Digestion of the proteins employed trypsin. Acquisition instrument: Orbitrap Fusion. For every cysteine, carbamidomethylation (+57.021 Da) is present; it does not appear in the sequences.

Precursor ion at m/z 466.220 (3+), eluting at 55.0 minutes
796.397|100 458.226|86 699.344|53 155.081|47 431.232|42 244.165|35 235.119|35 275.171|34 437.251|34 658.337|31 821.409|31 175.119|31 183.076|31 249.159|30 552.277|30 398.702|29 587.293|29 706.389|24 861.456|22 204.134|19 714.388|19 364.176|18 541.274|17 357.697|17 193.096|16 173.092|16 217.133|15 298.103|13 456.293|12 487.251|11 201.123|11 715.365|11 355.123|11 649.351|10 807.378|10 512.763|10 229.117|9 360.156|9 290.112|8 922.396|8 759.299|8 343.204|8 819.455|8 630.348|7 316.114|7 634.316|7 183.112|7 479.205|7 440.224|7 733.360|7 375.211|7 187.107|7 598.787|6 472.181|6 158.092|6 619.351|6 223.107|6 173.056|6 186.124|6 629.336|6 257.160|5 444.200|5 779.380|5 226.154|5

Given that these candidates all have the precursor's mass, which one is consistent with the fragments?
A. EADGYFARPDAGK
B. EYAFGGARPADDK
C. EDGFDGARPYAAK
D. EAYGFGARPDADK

It's A: EADGYFARPDAGK. Compare the matched b and y ions: 11 for A, 1 for B, 1 for C and 2 for D.

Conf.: very high, 99%
Peak assignments: {"a2+": 173.092, "b2-H2O+": 183.076, "y2-H2O+": 186.124, "y2-NH3+": 187.107, "y2+": 204.134, "y3-H2O+": 257.160, "y3+": 275.171, "b3-H2O+": 298.103, "b3+": 316.114, "b4-H2O+": 355.123, "y7++": 357.697, "int(FAR)": 375.211, "y8++": 431.232, "int(ARPD)": 440.224, "y5+": 487.251, "y9++": 512.763, "y10++": 541.274, "y11++": 598.787, "y7+": 714.388, "y8+": 861.456}